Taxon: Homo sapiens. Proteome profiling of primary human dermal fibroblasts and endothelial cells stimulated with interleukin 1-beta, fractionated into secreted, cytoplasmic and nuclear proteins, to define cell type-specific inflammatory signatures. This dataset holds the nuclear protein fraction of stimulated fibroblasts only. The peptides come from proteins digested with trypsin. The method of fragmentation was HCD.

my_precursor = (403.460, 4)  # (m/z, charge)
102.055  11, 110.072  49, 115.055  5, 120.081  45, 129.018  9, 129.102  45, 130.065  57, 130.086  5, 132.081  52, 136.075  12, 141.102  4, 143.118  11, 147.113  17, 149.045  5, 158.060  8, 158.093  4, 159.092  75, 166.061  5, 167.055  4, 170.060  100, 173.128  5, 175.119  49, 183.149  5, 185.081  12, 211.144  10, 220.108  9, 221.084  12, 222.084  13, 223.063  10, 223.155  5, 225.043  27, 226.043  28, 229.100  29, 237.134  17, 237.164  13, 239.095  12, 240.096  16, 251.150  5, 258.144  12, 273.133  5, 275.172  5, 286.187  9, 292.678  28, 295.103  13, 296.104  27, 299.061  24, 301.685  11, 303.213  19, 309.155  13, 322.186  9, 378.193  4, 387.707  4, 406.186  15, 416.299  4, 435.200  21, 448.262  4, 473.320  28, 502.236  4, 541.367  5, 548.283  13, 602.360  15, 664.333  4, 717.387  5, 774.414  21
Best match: WVHLNWGDEGLKR selected as M+1
Conf.: fair
Other candidates: WVHLN[+0.9840]WGDEGLKR [speculative]
The 1 Da shift has two readings: isotope or deamidation.
Peak identities (top candidate): 102.055 imm. E, 110.072 imm. H, 158.093 y1-NH3, 159.092 imm. W, 175.119 y1, 237.164 y4 2+, 286.187 y2-NH3, 292.678 y5-H2O 2+, 301.685 y5 2+, 303.213 y2, 387.707 y7 2+, 416.299 y3, 473.320 y4, 602.360 y5, 717.387 y6, 774.414 y7